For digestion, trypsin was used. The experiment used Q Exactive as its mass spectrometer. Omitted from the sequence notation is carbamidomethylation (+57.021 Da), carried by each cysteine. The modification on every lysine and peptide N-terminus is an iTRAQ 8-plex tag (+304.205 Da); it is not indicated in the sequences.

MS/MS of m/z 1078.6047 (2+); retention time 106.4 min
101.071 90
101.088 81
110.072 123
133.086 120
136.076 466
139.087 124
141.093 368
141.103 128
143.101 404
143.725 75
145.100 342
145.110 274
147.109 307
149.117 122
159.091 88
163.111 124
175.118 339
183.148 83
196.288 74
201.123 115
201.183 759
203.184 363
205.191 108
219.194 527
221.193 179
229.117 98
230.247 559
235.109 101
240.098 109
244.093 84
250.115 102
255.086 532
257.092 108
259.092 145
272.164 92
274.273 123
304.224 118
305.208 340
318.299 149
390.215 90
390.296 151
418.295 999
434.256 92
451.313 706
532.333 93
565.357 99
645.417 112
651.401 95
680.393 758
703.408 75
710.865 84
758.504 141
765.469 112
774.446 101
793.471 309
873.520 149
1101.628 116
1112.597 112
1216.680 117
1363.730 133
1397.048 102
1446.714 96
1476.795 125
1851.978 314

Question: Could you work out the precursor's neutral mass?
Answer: It comes to 2155.195 Da, via (m/z − 1.00728) × 2.

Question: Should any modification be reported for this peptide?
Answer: The answer is no.

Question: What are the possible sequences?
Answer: LFDIFSQQVATVIQSR (prob. 99%)

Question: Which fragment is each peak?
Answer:
* 101.071 = immonium Q
* 175.118 = y1
* 390.215 = y3
* 390.296 = a1
* 418.295 = b1
* 565.357 = b2
* 680.393 = b3
* 703.408 = y6
* 774.446 = y7
* 793.471 = b4
* 873.520 = y8
* 1112.597 = y10-NH3
* 1216.680 = y11
* 1363.730 = y12
* 1476.795 = y13

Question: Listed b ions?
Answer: b1, b2, b3 and b4.